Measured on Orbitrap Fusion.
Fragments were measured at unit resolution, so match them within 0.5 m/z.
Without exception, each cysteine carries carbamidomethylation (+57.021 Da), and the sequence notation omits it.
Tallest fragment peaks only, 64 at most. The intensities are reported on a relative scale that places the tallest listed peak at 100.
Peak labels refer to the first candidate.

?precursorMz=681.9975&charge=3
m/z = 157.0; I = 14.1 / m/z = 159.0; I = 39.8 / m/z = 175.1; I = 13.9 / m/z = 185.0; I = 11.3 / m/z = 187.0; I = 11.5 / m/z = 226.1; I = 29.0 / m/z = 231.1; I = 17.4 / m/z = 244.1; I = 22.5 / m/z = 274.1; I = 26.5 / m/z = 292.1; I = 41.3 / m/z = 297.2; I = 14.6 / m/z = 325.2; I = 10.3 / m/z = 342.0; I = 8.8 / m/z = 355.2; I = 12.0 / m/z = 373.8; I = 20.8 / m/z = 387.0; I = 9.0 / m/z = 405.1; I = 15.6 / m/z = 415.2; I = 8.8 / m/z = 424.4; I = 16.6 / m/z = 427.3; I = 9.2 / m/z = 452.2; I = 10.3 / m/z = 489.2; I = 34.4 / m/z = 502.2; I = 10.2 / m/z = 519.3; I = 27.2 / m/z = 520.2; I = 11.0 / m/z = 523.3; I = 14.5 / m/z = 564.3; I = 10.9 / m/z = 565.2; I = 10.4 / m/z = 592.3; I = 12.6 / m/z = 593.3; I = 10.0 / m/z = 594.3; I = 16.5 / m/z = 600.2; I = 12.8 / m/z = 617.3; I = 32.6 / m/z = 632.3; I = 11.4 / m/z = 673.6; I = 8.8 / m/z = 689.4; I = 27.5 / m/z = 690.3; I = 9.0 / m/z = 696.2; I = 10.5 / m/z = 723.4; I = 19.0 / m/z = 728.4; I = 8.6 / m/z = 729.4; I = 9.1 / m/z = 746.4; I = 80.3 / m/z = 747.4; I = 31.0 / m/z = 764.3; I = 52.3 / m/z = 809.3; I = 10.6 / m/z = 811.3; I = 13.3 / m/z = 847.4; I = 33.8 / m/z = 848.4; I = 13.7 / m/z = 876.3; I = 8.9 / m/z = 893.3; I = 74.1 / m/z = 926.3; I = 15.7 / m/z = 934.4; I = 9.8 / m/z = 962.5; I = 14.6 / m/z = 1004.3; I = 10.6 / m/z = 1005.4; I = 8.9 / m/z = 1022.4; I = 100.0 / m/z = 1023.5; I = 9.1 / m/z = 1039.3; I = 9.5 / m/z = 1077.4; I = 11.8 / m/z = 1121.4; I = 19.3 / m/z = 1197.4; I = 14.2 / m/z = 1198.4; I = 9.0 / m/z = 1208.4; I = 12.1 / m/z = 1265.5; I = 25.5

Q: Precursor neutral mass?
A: 2042.971 Da [(m/z − 1.00728) × 3].

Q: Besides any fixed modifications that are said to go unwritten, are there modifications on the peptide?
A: Yes, this peptide has a heavy SILAC label on K4 and a heavy SILAC label on K19.

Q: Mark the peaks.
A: y7 at 746.4, y2 at 292.1, b2 at 159.0, y8 at 847.4, y7 iso1 at 747.4, y6 at 689.4, y4 at 519.3, y2-H2O at 274.1, a3 at 244.1, y7 2+ at 373.8, b7 at 723.4, y8 2+ at 424.4, b6 at 594.3, y3 at 405.1, y9 at 962.5, b5 at 523.3, b11 at 1197.4, y8 iso1 at 848.4, b16-H2O 2+ at 811.3, y10 at 1077.4, y5 at 632.3, y4 iso1 at 520.2, y6 iso1 at 690.3, b11 iso1 at 1198.4, y7-H2O at 728.4

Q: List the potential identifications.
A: SAIK[Label:13C(6)15N(2)]DAEEDDDTGGINLHK[Label:13C(6)15N(2)]
Confidence: secure
Could also be: none

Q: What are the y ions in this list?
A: y2, y3, y4, y5, y6, y7, y8, y9 and y10.